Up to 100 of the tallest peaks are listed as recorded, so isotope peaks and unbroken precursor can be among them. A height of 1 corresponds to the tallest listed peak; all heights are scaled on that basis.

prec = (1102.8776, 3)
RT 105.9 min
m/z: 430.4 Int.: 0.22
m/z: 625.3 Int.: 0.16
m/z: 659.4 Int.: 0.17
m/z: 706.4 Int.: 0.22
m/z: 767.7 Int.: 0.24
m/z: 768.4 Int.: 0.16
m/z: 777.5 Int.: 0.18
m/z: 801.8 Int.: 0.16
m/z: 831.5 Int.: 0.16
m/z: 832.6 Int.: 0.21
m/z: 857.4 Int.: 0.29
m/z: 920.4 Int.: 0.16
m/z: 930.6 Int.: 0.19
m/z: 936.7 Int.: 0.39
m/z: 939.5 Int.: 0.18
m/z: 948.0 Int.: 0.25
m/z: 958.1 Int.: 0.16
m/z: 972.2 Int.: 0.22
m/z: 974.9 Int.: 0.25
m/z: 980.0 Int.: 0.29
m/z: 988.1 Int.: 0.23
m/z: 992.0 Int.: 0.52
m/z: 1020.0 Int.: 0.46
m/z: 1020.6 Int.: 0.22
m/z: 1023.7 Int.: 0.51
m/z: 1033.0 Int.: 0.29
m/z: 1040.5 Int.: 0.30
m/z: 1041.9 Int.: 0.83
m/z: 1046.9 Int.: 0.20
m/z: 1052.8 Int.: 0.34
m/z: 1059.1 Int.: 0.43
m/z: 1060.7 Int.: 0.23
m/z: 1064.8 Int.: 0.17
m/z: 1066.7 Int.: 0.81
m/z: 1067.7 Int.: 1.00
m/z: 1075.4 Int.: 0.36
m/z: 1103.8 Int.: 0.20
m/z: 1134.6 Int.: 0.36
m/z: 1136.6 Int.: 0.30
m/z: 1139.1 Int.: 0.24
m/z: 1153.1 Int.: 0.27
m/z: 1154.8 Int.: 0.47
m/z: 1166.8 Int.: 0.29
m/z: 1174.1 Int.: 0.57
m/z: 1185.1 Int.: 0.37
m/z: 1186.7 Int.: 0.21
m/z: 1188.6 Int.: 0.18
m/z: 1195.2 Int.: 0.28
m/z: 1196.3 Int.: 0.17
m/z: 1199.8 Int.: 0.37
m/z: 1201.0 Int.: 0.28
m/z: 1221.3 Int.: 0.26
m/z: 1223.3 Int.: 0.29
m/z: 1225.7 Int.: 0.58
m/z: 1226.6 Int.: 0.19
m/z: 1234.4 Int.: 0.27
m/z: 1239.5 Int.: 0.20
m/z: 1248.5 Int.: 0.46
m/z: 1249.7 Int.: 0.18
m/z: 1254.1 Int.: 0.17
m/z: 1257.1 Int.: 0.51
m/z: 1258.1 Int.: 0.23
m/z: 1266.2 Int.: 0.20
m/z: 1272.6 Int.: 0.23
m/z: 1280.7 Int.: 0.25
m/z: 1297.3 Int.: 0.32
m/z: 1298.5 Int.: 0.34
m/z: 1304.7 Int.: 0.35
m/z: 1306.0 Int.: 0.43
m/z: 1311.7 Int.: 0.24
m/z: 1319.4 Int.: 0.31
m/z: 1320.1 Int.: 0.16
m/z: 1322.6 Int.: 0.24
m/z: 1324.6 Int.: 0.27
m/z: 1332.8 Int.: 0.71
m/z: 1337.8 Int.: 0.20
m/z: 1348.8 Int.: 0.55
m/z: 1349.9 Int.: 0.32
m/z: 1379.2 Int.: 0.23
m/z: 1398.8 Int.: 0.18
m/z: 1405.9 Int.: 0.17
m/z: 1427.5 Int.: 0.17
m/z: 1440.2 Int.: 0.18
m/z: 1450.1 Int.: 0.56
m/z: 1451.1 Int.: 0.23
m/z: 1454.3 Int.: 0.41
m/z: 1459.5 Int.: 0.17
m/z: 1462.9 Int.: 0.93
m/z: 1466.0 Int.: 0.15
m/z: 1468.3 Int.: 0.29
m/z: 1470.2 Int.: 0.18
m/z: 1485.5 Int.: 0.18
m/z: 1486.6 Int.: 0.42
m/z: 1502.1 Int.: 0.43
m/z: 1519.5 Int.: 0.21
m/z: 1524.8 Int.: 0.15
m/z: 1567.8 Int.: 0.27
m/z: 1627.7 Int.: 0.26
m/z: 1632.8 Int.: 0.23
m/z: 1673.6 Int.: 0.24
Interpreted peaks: {"939.5": "y9", "992.0": "b20++", "1040.5": "y10", "1041.9": "b21++", "1154.8": "y11", "1185.1": "b24++", "1225.7": "y12", "1226.6": "y12 isotope", "1319.4": "y26++", "1324.6": "y13", "1348.8": "b28++", "1405.9": "y28++", "1450.1": "b30++", "1485.5": "b31++"}
Putative IDs:
* NGVILATGGLGQVYDHTTNAVANTGDGVAMAYR [90%]
Molecular formula: C141H224N42O48S; Theoretical neutral mass: 3305.6099 Da; Error: +0.3 ppm; Matched intensity: 18%; Measured neutral mass: 3305.611 Da; Order not fixed by the main ion series: N1-L5, A6-T7, G8-A20, G25-V28, A29-M30, Y32-R33

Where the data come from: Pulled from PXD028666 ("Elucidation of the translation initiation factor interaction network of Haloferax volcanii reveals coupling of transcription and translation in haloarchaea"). Biological source: Haloferax volcanii. The study maps the protein-protein interaction network of archaeal translation initiation factors and RNA polymerase subunits in Haloferax volcanii. N-terminally His6-tagged baits were overproduced in deletion or wild-type strains, affinity isolated under high salt, and co-isolated proteins identified by LC-MS/MS, with DHFR-overproducing and empty-vector strains as negative controls, in three biological replicates. Conditions of this sample: material: cytoplasmic extract, nickel affinity eluate; extract: His6-tag co-affinity isolation, tryptic digest. The protease here was trypsin. The mass spectrometer used was LTQ Orbitrap Velos, with CID as the fragmentation method. Low-resolution MS/MS; allow 0.5 m/z on fragment masses.